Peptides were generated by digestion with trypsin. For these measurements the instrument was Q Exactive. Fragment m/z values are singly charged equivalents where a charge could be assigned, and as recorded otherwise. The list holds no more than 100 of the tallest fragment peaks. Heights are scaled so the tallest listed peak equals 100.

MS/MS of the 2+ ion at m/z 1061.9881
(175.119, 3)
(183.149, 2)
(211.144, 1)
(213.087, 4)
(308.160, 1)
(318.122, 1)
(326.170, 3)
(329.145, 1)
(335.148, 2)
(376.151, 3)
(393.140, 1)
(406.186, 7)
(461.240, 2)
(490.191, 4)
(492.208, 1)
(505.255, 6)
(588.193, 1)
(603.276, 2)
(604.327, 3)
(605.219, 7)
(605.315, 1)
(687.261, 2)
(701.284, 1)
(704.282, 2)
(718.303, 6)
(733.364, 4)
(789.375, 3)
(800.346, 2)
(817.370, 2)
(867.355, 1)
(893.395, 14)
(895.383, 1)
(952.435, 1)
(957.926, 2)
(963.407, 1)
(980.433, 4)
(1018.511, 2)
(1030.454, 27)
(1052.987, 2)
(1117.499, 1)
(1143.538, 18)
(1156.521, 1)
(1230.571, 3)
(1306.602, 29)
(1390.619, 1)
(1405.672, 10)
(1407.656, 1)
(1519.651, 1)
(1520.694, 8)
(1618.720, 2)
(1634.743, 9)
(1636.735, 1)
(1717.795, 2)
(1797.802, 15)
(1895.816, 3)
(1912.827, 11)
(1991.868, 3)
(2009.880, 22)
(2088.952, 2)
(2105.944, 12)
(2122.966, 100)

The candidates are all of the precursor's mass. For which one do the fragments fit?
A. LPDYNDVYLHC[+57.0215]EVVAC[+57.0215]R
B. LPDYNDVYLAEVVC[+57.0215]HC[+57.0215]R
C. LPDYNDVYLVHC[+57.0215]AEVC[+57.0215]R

LPDYNDVYLHC[+57.0215]EVVAC[+57.0215]R, candidate A.

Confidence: high, 99%
Peak annotations:
m/z 175.119: y1
m/z 183.149: a2
m/z 211.144: b2
m/z 213.087: int PD
m/z 308.160: b3-18
m/z 318.122: y2-17
m/z 326.170: b3
m/z 329.145: int NDV
m/z 335.148: y2
m/z 376.151: int PDY
m/z 393.140: int DYN
m/z 406.186: y3
m/z 490.191: int PDYN
m/z 492.208: int YNDV
m/z 505.255: y4
m/z 603.276: b5
m/z 604.327: y5
m/z 605.219: int PDYND
m/z 718.303: b6
m/z 733.364: y6
m/z 789.375: a7
m/z 800.346: b7-17
m/z 817.370: b7
m/z 893.395: y7
m/z 952.435: a8
m/z 963.407: b8-17
m/z 980.433: b8
m/z 1030.454: y8
m/z 1052.987: prec-18(2+)
m/z 1143.538: y9
m/z 1230.571: b10
m/z 1306.602: y10
m/z 1390.619: b11
m/z 1405.672: y11
m/z 1519.651: b12
m/z 1520.694: y12
m/z 1618.720: b13
m/z 1634.743: y13
m/z 1717.795: b14
m/z 1797.802: y14
m/z 1895.816: y15-17
m/z 1912.827: y15
m/z 1991.868: y16-18
m/z 2009.880: y16
m/z 2122.966: prec